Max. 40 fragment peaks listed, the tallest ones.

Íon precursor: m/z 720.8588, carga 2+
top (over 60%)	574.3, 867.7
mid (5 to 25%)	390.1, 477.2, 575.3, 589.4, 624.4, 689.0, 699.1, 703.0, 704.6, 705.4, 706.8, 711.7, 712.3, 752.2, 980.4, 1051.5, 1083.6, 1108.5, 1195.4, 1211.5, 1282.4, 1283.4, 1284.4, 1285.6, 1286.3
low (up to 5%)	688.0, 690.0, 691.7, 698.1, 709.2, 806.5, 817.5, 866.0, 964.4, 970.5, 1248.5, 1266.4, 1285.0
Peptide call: [TMT6plex]-C[Carbamidomethyl]SFQDLQSAR
Match confidence: 99%
Close rivals: n/a
Theoretical neutral mass: 1439.7030 Da | Precursor mass error: +0.0 ppm | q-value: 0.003 | Taxon: Mus musculus | Observed mass: 1439.703 Da | Peptide ends: one end was not made by the enzyme
Fragment annotation: 390.1: b1, 477.2: b2, 574.3: y5, 575.3: y5 13C, 624.4: b3, 711.7: p-H2O²⁺, 752.2: b4, 817.5: y7, 867.7: b5, 964.4: y8, 980.4: b6, 1051.5: y9, 1108.5: b7, 1195.4: b8, 1248.5: b9-H2O, 1266.4: b9

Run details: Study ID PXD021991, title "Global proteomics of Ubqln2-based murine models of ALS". Organisms in this study: Homo sapiens and Mus musculus. The sample: material: hippocampus; tmt channels: Ubqln2 knockout and wild type littermates mixed; method: TMT10-plex SPS-MS3, Orbitrap Fusion; fraction: 3. Enzyme used for proteolysis: trypsin. Frag. method: CID. Fragment masses are of low resolution, good to about 0.5 m/z.